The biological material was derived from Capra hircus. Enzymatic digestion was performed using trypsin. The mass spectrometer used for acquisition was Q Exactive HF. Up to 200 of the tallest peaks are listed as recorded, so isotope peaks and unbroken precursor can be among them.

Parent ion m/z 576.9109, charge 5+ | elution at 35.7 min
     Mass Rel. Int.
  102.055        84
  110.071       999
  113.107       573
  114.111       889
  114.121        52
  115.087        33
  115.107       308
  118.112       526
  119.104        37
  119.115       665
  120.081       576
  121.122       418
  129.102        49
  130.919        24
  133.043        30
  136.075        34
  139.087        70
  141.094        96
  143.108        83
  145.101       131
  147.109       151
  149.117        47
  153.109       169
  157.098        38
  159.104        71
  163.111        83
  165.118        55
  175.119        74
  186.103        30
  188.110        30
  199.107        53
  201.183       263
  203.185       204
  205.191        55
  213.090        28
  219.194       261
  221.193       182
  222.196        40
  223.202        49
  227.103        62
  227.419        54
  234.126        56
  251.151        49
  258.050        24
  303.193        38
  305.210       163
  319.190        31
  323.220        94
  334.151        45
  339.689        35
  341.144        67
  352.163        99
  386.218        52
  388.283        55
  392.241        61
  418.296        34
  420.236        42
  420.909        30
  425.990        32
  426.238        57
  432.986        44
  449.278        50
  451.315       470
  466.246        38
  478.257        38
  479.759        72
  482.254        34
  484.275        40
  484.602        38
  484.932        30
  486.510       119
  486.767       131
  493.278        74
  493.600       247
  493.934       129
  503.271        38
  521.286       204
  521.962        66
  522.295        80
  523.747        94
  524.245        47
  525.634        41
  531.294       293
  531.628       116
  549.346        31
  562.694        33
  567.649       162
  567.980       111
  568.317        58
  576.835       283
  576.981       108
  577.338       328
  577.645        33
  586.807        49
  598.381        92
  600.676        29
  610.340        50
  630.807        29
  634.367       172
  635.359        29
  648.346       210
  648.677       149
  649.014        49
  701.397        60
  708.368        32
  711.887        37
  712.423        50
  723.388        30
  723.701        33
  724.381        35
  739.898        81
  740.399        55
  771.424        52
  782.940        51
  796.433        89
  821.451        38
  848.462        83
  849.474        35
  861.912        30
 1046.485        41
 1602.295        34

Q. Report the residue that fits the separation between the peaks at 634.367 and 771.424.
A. Between the peaks lies a gap of 137.057, matching histidine (H), for which the residue mass is 137.059.

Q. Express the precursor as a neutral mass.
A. Using (m/z − 1.00728) × 5, the mass is 2879.518 Da.

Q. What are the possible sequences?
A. [iTRAQ8plex]-SELHC[Carbamidomethyl]DK[iTRAQ8plex]LHVDPENFK[iTRAQ8plex]
Assignment confidence: 0.99

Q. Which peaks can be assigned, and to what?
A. 102.055 Imm-E | 110.071 Imm-H | 113.107 reporter ion | 114.111 reporter ion | 114.121 reporter ion | 115.107 reporter ion | 118.112 reporter ion | 119.104 reporter ion | 119.115 reporter ion | 121.122 reporter ion | 133.043 Imm-C(cam) | 305.210 tag ion | 341.144 int(PEN) | 386.218 b4²⁺ | 392.241 b1 | 451.315 y1 | 493.600 b7³⁺ | 493.934 b7³⁺ 13C | 503.271 b2-H2O | 521.286 b2 | 522.295 b2 13C | 523.747 b6²⁺ | 524.245 b6²⁺ 13C | 531.294 b8³⁺ | 531.628 b8³⁺ 13C | 598.381 y2 | 634.367 b3 | 648.346 b11³⁺ | 648.677 b11³⁺ 13C | 649.014 b11³⁺ 13C2 | 712.423 y3 | 723.701 b13³⁺ | 739.898 b7²⁺ | 740.399 b7²⁺ 13C | 771.424 b4 | 796.433 b8²⁺ | 821.451 int(C[Carbamidomethyl]DK[iTRAQ8plex]L) | 1046.485 b6